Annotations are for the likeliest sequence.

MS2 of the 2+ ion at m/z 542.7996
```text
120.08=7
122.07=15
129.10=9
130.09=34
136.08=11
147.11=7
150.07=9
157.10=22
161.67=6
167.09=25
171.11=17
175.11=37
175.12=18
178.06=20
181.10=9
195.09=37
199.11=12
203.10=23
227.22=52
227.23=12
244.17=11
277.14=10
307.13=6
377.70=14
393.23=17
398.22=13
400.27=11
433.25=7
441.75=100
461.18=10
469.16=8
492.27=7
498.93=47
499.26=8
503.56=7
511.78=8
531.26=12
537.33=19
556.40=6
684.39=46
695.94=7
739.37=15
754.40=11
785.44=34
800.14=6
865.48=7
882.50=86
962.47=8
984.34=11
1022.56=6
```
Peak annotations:
y1 +K 147.11
y2 +P 244.17
y3 +R 400.27
y4 +H 537.33
y5 +F 684.39
y6 +T 785.44
y6^2 393.23
y7 +P 882.50
y7^2 441.75
y8^2 +T 492.27
b2 +TT 203.10
y1-H2O 129.10
y1-NH3 130.09
y7-NH3 865.48
a2 175.11
TP-CO internal 171.11
TP-H2O internal 181.10
TP internal 199.11
imm F 120.08
Peptide call: TTPTFHRPK
Estimated confidence: secure, 99%
Not ruled out: none in contention
Modified residues: none | Precursor error: +2.0 ppm | Share of listed intensity explained: 52% | Cleavages seen: 8 of 8 | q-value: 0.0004 | Species: Danio rerio | Precursor neutral mass: 1083.585 Da

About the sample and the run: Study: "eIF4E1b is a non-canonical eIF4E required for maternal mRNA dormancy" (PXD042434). Biological source: Danio rerio. The protein sample was treated with trypsin for digestion. The experiment used HCD for fragmentation.